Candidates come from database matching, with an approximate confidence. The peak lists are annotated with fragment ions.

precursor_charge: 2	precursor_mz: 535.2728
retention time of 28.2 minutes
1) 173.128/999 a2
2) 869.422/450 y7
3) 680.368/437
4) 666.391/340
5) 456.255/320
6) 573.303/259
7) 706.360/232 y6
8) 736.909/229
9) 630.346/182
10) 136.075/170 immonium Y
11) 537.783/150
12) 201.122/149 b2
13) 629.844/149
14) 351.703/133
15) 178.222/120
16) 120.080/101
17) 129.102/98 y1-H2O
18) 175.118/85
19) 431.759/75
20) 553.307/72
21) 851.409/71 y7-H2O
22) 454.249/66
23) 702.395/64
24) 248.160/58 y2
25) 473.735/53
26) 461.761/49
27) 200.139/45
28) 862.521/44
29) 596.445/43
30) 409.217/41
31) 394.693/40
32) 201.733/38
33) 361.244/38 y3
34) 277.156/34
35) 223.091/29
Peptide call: SIYTEDLTK (highly likely, 95%)
Elemental formula: C47H76N10O18
Cleavages seen: 4 of 8
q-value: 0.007
Neutral mass: 1068.531 Da
Residues whose order the peaks leave open: S1-I2, T4-D6, T8-K9

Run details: The sample was obtained from Mycolicibacterium smegmatis. Sample conditions: material: cells; genotype: ApeB-FLAG; treatment: anhydrotetracycline induction; dose: 10 ng/mL anhydrotetracycline; time: stationary phase (24 h); medium: Middlebrook 7H9 with 0.2% glycerol and 0.05% Tween 80; extract: anti-FLAG immunoprecipitation eluate. Digestion enzyme: trypsin. Data were collected with HCD fragmentation on Orbitrap Fusion Lumos.